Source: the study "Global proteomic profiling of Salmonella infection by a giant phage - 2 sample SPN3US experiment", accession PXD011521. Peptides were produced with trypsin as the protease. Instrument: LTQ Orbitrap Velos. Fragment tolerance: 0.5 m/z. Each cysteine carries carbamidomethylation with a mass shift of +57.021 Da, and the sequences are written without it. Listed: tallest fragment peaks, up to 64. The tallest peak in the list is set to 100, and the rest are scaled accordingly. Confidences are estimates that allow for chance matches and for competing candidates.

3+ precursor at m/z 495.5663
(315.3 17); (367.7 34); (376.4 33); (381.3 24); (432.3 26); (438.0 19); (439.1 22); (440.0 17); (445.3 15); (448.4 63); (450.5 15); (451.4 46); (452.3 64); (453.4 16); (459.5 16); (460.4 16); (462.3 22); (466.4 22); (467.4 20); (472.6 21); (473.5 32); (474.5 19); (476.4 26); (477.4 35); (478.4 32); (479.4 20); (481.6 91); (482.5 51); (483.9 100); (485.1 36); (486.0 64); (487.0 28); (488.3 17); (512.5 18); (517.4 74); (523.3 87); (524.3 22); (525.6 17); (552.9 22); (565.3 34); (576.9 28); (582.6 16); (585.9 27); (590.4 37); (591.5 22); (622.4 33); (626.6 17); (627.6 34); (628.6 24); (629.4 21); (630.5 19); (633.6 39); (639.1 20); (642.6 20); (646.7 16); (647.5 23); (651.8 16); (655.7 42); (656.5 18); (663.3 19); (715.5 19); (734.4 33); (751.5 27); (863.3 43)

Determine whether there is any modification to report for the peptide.
No modification to report.

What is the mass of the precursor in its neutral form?
1483.677 Da, obtained as 3 × (m/z − 1.00728).

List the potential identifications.
#1 SNLFQGSWNFER | probable

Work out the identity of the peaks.
315.3 b3, 367.7 b7++, 448.4 y7++, 451.4 y3, 462.3 b4, 512.5 y8++, 565.3 y4, 585.9 y9++, 590.4 b5, 642.6 y10++, 655.7 b11++, 734.4 b7, 751.5 y5

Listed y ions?
y3, y4, y5, y7, y8, y9 and y10.

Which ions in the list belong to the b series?
b3, b4, b5, b7 and b11.